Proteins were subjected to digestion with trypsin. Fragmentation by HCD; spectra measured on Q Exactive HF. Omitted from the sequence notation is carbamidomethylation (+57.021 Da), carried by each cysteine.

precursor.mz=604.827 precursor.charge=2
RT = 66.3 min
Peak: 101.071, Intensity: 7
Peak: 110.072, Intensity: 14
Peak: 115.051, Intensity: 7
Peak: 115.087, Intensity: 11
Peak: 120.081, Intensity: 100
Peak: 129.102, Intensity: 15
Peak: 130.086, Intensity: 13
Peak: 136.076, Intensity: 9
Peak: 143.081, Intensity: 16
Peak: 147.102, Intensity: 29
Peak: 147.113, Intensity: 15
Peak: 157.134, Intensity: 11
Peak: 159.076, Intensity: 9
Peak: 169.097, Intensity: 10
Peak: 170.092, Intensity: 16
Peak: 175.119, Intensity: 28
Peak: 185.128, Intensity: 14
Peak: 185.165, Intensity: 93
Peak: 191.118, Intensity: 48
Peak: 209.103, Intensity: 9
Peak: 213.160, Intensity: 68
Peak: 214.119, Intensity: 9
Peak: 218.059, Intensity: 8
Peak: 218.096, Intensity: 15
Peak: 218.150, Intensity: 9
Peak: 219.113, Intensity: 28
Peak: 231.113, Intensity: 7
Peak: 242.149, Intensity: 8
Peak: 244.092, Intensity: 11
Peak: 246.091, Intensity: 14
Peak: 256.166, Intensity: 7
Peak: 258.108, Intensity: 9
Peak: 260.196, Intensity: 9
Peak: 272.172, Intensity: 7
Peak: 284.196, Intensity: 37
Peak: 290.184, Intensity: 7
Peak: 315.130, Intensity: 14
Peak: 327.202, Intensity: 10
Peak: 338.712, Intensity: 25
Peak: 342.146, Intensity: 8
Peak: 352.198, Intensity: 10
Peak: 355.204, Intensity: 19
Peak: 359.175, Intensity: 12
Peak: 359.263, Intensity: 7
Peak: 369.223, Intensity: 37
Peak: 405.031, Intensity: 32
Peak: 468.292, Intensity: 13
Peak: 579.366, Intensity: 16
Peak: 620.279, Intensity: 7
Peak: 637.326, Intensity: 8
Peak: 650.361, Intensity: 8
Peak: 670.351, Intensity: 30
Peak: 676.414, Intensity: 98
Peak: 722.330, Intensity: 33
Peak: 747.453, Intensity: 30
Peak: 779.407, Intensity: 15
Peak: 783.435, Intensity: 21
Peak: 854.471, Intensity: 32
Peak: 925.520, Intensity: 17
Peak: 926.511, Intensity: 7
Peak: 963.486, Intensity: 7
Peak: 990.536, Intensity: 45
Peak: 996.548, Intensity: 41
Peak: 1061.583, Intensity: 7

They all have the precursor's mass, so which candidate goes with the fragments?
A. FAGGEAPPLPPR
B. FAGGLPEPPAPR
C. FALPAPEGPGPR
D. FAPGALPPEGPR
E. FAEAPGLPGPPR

Candidate A, FAGGEAPPLPPR. Matched b and y ions: 10 for A, 5 for B, 5 for C, 5 for D and 6 for E.

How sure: 99%
Interpreted peaks: {"120.081": "imm(F)", "676.414": "y6", "191.118": "a2", "990.536": "y10", "369.223": "y3", "747.453": "y7", "219.113": "b2", "175.119": "y1", "338.712": "y6++", "579.366": "y5", "315.130": "AGGE internal", "244.092": "GGE internal", "352.198": "y3-NH3", "258.108": "GEA internal", "1061.583": "y11", "272.172": "y2"}
Likely also present: VLAAALSDLHAK, 2+, precursor 604.85. Ions: y1 147.113, b2 213.160, y2 218.150, b3 284.196, y4 468.292, y6 670.351, y7 783.435, y8 854.471, y10 996.548